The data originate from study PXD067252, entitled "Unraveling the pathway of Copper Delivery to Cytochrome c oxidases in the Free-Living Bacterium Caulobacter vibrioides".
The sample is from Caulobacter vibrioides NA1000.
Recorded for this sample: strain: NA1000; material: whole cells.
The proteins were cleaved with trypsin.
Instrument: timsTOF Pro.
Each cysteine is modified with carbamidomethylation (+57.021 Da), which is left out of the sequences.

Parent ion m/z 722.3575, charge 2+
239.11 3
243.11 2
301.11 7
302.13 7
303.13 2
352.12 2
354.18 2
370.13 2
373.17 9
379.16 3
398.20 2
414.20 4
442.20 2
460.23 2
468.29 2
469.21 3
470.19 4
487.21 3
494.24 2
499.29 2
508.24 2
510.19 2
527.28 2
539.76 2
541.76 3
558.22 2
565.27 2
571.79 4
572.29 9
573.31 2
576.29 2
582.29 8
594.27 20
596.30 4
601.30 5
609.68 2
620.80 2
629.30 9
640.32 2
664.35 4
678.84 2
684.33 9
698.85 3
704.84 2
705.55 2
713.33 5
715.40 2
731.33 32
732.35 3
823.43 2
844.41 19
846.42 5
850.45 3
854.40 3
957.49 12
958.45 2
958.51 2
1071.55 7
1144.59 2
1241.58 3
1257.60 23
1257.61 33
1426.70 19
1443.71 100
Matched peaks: {"301.11": "internal DAN", "302.13": "b3", "373.17": "b4", "414.20": "y8-NH3++", "460.23": "b9-H2O++", "469.21": "b5-H2O", "470.19": "b5-NH3", "487.21": "b5", "571.79": "y11++", "582.29": "b6-H2O", "594.27": "y6", "620.80": "b12++", "629.30": "y12++", "678.84": "y13++", "713.33": "y7-H2O", "731.33": "y7", "844.41": "y8", "850.45": "b8", "957.49": "y9", "1071.55": "y10", "1257.60": "y12", "1443.71": "precursor"}
Top hit: SVDANLLHSSSEGK (confidence 0.99)
Modifications: none; Calculated monoisotopic mass: 1442.7001 Da; Mass error: +0.2 ppm; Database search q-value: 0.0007; Precursor neutral mass: 1442.700 Da; Termini: one end was not made by the enzyme; Stretches of unproven order: S9-E12, G13-K14